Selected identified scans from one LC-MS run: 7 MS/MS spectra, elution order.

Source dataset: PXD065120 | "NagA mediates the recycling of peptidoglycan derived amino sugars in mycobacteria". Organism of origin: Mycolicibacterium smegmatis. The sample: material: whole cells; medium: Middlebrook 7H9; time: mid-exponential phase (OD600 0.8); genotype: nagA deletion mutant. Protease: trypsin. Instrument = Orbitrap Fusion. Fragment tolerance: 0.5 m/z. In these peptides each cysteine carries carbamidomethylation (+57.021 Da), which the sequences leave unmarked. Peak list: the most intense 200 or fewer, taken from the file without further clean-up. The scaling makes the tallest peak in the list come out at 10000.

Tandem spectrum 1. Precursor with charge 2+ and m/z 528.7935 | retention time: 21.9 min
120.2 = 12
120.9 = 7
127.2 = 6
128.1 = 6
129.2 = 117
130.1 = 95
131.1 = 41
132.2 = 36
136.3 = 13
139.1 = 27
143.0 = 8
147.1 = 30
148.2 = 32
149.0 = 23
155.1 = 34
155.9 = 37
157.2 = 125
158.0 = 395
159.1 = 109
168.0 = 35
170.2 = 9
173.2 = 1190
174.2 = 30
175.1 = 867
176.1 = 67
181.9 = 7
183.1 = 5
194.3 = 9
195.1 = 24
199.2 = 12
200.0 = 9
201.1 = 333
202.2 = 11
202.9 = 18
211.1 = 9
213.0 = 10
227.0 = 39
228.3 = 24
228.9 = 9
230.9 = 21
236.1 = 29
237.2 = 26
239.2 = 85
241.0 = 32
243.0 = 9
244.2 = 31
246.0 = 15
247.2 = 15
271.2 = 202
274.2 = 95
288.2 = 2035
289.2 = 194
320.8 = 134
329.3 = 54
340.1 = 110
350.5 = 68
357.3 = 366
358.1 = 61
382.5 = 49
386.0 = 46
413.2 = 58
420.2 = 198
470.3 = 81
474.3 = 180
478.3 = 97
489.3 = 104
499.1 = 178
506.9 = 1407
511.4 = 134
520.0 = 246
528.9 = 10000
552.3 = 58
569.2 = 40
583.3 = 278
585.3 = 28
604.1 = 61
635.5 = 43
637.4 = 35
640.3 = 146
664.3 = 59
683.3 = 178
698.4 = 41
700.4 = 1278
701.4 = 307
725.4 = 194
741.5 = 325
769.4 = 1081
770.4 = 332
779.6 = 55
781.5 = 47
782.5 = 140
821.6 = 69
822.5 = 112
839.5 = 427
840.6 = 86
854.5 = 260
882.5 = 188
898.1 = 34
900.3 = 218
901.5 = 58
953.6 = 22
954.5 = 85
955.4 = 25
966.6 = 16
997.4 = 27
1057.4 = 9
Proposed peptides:
* TVRPEGELR, probability 0.99
Formula: C44H77N15O15 | Share of listed intensity explained: 41% | Bond coverage: 7 of 8 | Residues the ladder does not order: P4-E5
Interpreted peaks:
mz,ion
157.2,y1-H2O
158.0,y1-NH3
173.2,a2
175.1,y1
201.1,b2
271.2,y2-NH3
288.2,y2
329.3,a3
340.1,b3-NH3
357.3,b3
358.1,b3 isotope
474.3,y4
478.3,y8^2
520.0,parent-H2O^2
583.3,b5
640.3,b6
683.3,y6-NH3
700.4,y6
701.4,y6 isotope
769.4,b7
770.4,b7 isotope
839.5,y7-NH3
840.6,y7-NH3 isotope
854.5,a8
882.5,b8

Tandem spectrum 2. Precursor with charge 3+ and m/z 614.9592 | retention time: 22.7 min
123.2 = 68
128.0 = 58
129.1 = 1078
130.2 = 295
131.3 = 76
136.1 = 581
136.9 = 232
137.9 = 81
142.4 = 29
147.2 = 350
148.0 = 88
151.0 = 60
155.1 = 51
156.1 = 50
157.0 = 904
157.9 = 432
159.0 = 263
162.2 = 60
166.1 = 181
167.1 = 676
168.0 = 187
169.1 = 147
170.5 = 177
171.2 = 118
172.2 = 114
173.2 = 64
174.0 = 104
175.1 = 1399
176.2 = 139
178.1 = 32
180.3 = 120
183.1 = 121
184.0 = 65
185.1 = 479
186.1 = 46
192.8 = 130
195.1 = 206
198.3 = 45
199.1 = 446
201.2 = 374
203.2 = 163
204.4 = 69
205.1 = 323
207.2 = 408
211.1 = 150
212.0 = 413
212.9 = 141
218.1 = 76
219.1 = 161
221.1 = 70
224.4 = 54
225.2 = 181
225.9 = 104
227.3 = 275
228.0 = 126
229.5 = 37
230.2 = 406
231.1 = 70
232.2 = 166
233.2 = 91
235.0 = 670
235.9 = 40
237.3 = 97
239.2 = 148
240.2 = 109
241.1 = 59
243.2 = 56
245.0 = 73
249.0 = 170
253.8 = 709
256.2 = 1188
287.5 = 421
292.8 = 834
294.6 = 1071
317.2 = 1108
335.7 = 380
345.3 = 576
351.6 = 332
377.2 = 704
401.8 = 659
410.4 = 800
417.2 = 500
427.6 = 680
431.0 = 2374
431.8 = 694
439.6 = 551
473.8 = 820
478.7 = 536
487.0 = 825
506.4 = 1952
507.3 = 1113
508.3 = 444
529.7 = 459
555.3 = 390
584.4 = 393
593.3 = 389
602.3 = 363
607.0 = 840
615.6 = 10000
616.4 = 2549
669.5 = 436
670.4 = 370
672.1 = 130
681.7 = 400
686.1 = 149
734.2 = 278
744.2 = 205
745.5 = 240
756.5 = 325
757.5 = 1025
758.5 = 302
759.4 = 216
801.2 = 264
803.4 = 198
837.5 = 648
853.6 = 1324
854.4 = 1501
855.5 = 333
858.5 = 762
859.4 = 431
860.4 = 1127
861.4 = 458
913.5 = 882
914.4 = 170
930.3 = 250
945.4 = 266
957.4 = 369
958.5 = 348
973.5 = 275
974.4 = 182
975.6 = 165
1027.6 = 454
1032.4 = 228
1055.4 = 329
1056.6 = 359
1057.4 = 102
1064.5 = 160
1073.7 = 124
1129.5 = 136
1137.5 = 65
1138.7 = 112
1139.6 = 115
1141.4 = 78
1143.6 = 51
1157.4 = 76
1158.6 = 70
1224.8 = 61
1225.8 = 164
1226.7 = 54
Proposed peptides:
* QEHSHSGGGLPSYPHPR, probability 0.99
Formula: C79H115N27O25 | Share of listed intensity explained: 17% | Bond coverage: 9 of 16 | Residues the ladder does not order: Q1-S4, P14-P16
Interpreted peaks:
mz,ion
136.1,imm Y
175.1,y1
230.2,a2
253.8,y4^2
377.2,b3-H2O
401.8,b8-H2O^2
439.6,b9^2
487.0,b10-H2O^2
506.4,y4
602.3,b5-NH3
669.5,y5
681.7,y13^2
745.5,b7-H2O
756.5,y6
853.6,y7
1137.5,y11
1224.8,y12

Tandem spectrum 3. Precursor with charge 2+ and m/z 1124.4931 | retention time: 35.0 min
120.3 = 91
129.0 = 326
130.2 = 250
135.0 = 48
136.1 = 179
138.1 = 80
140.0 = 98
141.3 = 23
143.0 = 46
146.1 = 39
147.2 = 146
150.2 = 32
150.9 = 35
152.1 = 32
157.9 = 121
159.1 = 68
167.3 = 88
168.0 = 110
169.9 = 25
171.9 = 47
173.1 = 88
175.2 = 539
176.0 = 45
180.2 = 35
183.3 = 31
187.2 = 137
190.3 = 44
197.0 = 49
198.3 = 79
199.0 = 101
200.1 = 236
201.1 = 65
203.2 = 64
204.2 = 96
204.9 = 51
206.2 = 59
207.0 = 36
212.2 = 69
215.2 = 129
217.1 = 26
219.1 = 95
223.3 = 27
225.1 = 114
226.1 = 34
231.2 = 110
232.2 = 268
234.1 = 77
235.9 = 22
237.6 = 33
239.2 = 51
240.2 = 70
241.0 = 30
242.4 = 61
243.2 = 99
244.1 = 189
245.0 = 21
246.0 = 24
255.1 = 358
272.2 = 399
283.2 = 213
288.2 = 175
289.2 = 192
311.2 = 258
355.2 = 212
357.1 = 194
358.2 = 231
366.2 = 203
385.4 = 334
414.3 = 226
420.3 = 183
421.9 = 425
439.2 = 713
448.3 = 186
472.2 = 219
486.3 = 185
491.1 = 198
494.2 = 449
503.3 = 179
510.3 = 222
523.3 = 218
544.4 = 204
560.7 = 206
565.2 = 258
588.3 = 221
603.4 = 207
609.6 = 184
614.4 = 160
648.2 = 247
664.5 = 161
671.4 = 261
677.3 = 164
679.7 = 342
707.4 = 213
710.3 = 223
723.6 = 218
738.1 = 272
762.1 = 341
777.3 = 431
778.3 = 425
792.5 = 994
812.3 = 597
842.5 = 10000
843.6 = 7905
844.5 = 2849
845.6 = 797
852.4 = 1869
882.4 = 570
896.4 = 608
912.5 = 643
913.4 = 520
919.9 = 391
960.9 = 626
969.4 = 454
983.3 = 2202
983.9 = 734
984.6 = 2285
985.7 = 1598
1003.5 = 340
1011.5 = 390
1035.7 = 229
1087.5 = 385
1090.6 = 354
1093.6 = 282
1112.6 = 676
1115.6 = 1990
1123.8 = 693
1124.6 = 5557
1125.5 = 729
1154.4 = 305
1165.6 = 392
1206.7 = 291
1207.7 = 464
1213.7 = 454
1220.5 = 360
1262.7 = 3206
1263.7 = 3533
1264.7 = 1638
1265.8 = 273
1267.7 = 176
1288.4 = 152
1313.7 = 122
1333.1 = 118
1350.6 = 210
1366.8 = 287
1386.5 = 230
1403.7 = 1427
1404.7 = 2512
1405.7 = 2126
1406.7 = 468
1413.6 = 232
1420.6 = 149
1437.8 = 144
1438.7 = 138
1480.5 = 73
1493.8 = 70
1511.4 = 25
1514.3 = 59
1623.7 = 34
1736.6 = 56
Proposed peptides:
* YFQADGESHTTEGTTEGYVR, probability 0.90
Formula: C96H138N26O37 | Share of listed intensity explained: 9% | Bond coverage: 10 of 19 | Residues the ladder does not order: Y1-F2, D5-S8, G13-E16, G17-V19
Interpreted peaks:
mz,ion
175.2,y1
283.2,a2
311.2,b2
439.2,b3
494.2,y4
510.3,b4
707.4,y6-NH3
882.4,y8
969.4,y18^2
1011.5,y9
1112.6,y10
1115.6,parent-H2O^2
1213.7,y11
1220.5,b11-NH3
1350.6,y12

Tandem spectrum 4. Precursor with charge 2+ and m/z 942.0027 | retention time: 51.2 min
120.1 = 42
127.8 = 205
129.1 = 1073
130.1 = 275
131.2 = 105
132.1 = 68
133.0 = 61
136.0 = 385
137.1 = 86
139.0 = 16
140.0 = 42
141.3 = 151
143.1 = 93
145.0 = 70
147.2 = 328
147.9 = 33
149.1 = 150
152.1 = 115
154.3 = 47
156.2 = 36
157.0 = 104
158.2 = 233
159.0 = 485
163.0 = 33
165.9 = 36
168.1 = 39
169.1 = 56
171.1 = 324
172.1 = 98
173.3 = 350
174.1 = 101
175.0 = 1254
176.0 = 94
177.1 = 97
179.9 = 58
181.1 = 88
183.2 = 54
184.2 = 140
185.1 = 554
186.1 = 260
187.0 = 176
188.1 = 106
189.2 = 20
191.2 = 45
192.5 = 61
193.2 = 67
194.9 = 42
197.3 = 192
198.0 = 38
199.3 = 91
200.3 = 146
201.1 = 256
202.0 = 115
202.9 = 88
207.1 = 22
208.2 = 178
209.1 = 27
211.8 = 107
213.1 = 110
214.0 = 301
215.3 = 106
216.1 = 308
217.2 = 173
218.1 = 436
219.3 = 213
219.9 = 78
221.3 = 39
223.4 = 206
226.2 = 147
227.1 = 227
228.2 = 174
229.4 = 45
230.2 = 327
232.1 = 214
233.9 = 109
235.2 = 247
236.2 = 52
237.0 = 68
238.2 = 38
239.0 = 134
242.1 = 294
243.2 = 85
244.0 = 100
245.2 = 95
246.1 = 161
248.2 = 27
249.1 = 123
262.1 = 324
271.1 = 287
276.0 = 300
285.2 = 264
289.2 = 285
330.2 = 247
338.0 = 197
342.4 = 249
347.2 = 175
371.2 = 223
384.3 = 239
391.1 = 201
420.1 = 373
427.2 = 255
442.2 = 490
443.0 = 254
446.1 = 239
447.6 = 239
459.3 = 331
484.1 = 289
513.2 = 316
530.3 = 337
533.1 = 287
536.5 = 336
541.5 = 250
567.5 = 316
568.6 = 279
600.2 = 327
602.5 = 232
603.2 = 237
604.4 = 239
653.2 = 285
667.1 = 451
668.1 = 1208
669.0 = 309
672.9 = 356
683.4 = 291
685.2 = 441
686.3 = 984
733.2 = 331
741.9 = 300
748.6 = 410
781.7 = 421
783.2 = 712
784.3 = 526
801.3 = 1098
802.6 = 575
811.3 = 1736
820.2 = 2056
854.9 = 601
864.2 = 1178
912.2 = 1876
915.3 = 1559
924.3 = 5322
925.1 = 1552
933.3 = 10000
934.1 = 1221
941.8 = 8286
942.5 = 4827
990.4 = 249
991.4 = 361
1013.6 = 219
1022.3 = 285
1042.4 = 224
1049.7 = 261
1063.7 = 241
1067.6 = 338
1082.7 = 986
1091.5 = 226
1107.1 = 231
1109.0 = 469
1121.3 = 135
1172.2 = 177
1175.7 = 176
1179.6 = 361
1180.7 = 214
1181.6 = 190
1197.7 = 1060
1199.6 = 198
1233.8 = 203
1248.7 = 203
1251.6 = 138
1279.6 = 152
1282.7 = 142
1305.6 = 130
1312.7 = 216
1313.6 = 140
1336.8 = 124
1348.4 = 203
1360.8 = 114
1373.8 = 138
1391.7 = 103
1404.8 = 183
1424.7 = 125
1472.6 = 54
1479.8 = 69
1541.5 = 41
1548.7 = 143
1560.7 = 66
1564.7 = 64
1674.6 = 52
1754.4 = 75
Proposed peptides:
* EDGRLDDELRPVVITR, probability 0.90
Formula: C79H135N25O28 | Share of listed intensity explained: 26% | Bond coverage: 6 of 15 | Residues the ladder does not order: E1-D2, G3-L5, E8-I14
Interpreted peaks:
mz,ion
175.0,y1
227.1,b2-H2O
276.0,y2
371.2,y3-H2O
668.1,b6-H2O
669.0,b6-H2O isotope
686.3,b6
783.2,b7-H2O
801.3,b7
820.2,y14^2
933.3,parent-H2O^2
1082.7,y9
1179.6,y10-H2O
1197.7,y10
1312.7,y11
1313.6,y11 isotope

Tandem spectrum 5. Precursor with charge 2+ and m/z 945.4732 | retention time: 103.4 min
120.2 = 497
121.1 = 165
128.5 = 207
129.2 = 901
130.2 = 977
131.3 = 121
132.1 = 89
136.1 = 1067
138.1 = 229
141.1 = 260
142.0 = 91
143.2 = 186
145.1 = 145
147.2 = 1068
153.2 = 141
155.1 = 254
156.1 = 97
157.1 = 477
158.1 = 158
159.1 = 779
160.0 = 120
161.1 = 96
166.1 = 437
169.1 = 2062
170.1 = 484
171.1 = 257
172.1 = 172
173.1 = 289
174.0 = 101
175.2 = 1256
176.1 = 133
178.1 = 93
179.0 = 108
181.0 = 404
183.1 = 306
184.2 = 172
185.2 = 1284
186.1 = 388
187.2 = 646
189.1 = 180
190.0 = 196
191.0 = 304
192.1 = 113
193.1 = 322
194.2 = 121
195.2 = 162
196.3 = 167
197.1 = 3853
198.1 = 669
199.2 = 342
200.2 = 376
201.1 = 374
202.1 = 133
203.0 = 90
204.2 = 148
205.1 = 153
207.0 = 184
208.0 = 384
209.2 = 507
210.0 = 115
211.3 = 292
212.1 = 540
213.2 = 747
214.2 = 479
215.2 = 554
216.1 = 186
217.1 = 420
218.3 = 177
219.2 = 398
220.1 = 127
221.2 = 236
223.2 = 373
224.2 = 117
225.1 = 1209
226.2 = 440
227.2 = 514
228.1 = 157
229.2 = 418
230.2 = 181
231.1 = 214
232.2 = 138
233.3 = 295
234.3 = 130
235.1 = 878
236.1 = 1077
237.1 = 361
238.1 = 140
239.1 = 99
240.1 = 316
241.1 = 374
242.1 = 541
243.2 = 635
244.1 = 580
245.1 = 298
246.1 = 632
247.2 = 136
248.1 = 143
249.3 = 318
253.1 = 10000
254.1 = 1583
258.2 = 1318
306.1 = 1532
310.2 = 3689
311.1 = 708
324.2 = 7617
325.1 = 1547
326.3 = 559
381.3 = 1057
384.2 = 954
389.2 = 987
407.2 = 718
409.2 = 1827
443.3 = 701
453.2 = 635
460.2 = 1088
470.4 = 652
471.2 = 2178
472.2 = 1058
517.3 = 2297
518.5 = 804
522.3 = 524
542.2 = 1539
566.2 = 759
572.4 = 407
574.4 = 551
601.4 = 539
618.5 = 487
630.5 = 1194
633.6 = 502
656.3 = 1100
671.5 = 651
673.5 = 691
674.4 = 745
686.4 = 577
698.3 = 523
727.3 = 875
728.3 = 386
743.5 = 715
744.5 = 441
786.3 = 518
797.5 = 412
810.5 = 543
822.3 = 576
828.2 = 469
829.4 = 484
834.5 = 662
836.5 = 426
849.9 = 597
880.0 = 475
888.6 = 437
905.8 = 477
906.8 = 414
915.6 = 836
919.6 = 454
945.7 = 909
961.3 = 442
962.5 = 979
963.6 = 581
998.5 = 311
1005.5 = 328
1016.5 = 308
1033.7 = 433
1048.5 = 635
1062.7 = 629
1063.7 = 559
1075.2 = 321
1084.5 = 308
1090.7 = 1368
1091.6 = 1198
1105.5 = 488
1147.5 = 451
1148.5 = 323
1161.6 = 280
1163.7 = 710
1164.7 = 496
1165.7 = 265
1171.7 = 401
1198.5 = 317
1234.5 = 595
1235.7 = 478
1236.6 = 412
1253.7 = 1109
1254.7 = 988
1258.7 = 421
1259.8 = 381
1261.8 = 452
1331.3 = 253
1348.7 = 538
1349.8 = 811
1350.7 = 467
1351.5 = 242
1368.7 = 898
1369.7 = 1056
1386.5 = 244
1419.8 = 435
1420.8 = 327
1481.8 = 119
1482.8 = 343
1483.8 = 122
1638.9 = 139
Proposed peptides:
* DHAFANATFGDLLGALEK, probability 0.99
Formula: C85H128N22O27 | Share of listed intensity explained: 35% | Bond coverage: 13 of 17 | Residues the ladder does not order: D1-H2, T8-F9, G10-D11, L16-E17
Interpreted peaks:
mz,ion
129.2,y1-H2O
130.2,y1-NH3
147.2,y1
225.1,a2
235.1,b2-H2O
236.1,b2-NH3
253.1,b2
258.2,y2-H2O
306.1,b3-H2O
324.2,b3
389.2,y3
453.2,b4-H2O
460.2,y4
471.2,b4
517.3,y5
518.5,y5 isotope
542.2,b5
630.5,y6
656.3,b6
727.3,b7
728.3,b7 isotope
743.5,y7
744.5,y7 isotope
915.6,y9
1147.5,b11
1148.5,b11 isotope
1163.7,y11
1164.7,y11 isotope
1348.7,y13
1419.8,y14
1420.8,y14 isotope

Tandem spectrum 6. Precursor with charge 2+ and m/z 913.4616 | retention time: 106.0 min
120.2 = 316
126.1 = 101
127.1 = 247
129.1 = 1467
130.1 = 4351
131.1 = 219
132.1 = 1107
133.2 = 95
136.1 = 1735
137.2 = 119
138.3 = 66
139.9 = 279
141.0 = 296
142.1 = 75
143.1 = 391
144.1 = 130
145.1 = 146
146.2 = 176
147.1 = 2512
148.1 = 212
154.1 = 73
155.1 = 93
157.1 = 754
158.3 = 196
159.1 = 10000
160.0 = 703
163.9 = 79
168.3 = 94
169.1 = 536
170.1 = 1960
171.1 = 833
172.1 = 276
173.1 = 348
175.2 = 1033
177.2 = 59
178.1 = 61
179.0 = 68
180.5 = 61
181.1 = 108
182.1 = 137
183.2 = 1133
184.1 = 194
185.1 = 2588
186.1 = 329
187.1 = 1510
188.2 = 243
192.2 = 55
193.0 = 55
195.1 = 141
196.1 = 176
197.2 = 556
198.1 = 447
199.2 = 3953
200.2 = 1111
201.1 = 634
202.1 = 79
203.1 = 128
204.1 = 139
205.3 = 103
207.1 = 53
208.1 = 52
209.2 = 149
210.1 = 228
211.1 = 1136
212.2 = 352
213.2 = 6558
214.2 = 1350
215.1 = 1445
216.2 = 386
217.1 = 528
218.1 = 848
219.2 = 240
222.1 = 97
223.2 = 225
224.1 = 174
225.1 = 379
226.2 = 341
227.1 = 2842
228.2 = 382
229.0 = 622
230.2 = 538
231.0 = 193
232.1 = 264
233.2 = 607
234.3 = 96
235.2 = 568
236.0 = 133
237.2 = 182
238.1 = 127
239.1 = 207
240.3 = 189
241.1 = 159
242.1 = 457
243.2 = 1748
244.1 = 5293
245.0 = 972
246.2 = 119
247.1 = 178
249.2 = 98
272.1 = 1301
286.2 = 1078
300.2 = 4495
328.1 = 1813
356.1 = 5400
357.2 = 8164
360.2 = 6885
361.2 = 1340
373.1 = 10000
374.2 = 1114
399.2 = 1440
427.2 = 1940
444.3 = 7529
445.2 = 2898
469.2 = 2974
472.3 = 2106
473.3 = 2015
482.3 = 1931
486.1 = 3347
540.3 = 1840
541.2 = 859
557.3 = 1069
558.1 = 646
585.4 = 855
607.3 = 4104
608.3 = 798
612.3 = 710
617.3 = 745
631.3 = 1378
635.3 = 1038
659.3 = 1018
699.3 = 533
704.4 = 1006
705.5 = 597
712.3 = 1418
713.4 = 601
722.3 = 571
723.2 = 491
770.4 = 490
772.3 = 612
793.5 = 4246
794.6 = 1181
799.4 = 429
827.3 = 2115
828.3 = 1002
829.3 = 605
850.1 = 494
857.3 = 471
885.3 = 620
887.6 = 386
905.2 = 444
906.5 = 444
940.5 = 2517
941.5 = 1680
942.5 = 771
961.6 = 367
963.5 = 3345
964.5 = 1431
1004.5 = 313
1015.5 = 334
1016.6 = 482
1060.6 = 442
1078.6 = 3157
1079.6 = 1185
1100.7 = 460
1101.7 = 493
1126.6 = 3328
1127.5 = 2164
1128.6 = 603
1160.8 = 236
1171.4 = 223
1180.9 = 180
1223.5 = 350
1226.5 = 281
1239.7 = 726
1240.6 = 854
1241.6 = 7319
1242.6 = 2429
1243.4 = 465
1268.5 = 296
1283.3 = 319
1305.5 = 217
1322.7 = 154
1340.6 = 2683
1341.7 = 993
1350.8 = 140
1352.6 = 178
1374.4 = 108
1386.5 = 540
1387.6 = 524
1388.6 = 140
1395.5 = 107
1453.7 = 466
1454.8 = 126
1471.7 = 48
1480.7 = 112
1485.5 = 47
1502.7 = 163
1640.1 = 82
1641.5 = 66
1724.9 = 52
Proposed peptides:
* WGELVYDGLWYSPLK, probability 0.99
Formula: C90H124N18O23 | Share of listed intensity explained: 45% | Bond coverage: 12 of 14 | Residues the ladder does not order: W1-G2, P13-L14
Interpreted peaks:
mz,ion
129.1,y1-H2O
130.1,y1-NH3
136.1,imm Y
147.1,y1
227.1,b2-NH3
242.1,y2-H2O
243.2,y2-NH3
244.1,b2
357.2,y3
373.1,b3
374.2,b3 isotope
427.2,y4-NH3
444.3,y4
445.2,y4 isotope
469.2,b4-NH3
482.3,y8^2
486.1,b4
540.3,y9^2
557.3,a5
585.4,b5
607.3,y5
608.3,y5 isotope
793.5,y6
794.6,y6 isotope
906.5,y7
963.5,y8
964.5,y8 isotope
1015.5,b9-H2O
1060.6,y9-H2O
1078.6,y9
1079.6,y9 isotope
1223.5,y10-H2O
1241.6,y10
1242.6,y10 isotope
1340.6,y11
1341.7,y11 isotope
1453.7,y12
1454.8,y12 isotope

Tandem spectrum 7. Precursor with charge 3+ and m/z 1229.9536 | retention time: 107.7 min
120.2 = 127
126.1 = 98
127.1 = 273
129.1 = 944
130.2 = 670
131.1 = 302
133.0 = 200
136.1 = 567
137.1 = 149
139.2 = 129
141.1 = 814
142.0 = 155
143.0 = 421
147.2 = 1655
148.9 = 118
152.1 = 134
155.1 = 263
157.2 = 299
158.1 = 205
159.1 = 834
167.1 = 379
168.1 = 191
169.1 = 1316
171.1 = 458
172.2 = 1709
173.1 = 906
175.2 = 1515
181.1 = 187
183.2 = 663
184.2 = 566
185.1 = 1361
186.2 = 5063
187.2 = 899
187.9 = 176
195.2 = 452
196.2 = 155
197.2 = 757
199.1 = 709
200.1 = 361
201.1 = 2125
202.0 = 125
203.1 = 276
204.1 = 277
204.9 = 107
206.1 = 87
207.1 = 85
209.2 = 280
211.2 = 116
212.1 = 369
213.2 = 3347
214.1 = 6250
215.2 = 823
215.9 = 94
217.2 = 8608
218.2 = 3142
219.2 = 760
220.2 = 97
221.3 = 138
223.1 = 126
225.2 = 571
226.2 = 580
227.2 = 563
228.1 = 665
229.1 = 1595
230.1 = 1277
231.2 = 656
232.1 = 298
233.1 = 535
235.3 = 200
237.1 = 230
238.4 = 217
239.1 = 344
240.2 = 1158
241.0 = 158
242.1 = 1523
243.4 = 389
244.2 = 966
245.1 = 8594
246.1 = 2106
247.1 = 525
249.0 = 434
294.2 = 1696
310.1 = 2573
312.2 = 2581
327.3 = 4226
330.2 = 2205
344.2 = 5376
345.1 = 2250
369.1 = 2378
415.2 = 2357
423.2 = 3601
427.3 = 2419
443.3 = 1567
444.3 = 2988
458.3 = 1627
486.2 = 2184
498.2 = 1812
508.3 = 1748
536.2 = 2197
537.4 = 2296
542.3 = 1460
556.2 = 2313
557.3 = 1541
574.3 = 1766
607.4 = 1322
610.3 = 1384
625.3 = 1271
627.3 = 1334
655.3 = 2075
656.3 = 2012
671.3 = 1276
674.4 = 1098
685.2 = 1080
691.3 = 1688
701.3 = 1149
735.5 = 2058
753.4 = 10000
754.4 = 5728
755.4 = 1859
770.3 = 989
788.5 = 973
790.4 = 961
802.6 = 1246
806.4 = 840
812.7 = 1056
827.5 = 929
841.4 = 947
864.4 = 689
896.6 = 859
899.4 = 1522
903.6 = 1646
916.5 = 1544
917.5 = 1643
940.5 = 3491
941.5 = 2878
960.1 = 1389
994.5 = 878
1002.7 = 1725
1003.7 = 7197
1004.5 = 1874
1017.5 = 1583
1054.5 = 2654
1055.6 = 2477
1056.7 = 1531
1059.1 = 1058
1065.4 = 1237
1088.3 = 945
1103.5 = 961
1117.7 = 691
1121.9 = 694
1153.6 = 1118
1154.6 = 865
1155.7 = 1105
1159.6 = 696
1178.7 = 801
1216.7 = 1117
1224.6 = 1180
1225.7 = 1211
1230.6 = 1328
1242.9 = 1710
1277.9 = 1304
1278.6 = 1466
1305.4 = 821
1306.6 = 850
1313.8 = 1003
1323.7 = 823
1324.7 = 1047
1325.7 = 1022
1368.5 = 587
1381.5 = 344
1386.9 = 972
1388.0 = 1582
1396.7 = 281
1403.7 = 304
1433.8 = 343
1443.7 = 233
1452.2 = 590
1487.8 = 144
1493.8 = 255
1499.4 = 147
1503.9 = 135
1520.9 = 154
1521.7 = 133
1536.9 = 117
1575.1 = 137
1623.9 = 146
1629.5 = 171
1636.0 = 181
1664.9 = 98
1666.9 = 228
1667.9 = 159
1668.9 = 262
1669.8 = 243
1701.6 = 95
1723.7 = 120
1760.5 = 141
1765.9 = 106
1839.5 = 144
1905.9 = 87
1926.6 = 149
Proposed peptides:
* MIVETVNEFAAEILRPAAEEADEAATYPPDLIAK, probability 0.90
Formula: C164H259N39O55S | Share of listed intensity explained: 29% | Bond coverage: 13 of 33 | Residues the ladder does not order: M1-I2, E4-T5, V6-A10, A11-E19, E20-A21, D22-E23, P28-D30
Interpreted peaks:
mz,ion
129.1,y1-H2O
136.1,imm Y
147.2,y1
217.2,a2
218.2,y2
245.1,b2
344.2,b3
427.3,y4-NH3
444.3,y4
542.3,y5-NH3
556.2,b5-H2O
574.3,b5
655.3,b6-H2O
735.5,y7-H2O
753.4,y7
754.4,y7 isotope
770.3,b7-NH3
802.6,y15^2
899.4,b8-NH3 or y8-NH3
916.5,y8
1017.5,y9
1159.6,y11
1277.9,y24^2
1386.9,y26^2 or b26^2
1403.7,y13